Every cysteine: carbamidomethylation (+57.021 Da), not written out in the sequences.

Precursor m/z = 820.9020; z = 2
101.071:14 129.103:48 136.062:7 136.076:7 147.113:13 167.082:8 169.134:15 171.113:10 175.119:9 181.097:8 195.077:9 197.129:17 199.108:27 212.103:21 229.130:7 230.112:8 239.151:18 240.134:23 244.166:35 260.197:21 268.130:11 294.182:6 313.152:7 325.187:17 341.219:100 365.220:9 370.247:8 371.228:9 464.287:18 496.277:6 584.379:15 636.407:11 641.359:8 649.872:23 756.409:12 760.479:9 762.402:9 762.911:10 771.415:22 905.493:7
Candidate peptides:
  TPSPTTYQT[Phospho]PVQKL 25%
  TPS[Phospho]PTTYQTPVQKL 20%
  TPSPTT[Phospho]YQTPVQKL 5%
The fragments leave the site open.
Neutral mass: 1639.789 Da
Identified fragments for the leading candidate: y2 at 260.20; y5 at 584.38; b2 at 199.11; y3-H2O at 370.25; y3-NH3 at 371.23; b2-H2O at 181.10; b3-H2O at 268.13; a2 at 171.11; imm Q at 101.07; imm Y at 136.08

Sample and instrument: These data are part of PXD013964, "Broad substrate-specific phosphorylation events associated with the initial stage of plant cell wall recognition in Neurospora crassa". Source organism: Neurospora crassa. Protein cleavage by trypsin. The instrument was Q Exactive.